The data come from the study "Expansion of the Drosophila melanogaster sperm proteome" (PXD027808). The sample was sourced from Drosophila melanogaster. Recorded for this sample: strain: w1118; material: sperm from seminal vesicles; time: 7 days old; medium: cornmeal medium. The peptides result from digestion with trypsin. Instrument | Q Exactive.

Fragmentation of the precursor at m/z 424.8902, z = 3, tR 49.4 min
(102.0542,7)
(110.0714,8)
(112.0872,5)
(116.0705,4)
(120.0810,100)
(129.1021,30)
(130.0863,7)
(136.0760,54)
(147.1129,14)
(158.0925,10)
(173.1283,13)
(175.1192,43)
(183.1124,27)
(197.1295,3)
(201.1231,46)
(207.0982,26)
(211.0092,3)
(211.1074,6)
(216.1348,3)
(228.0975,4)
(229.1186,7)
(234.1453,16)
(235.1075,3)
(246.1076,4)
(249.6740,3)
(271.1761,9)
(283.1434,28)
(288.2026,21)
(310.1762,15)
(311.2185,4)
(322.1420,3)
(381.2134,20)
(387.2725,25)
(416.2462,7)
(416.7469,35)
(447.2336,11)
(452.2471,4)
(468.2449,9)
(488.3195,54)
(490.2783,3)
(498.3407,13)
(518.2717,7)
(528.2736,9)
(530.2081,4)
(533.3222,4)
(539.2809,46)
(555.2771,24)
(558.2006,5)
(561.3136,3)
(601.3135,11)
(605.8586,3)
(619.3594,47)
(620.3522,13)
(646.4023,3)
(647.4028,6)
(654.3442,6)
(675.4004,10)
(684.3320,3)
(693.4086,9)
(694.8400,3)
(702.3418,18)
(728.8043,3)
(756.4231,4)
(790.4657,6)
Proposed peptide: KGGGFATVSSAYK, confident, 99%
Chemical formula: C57H89N15O18
Intensity explained: 37%
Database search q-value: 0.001
Observed mass: 1271.649 Da
Fragment annotation: {"147.1129": "y1+", "310.1762": "y2+", "381.2134": "y3+", "468.2449": "y4+", "555.2771": "y5+", "654.3442": "y6+", "447.2336": "b5+", "518.2717": "b6+", "129.1021": "y1-H2O+", "130.0863": "y1-NH3+", "283.1434": "b4-NH3+", "601.3135": "b7-H2O+", "490.2783": "a6+", "228.0975": "int. SSA-H2O", "246.1076": "int. SSA", "322.1420": "int. SAY", "120.0810": "imm(F)", "136.0760": "imm(Y)"}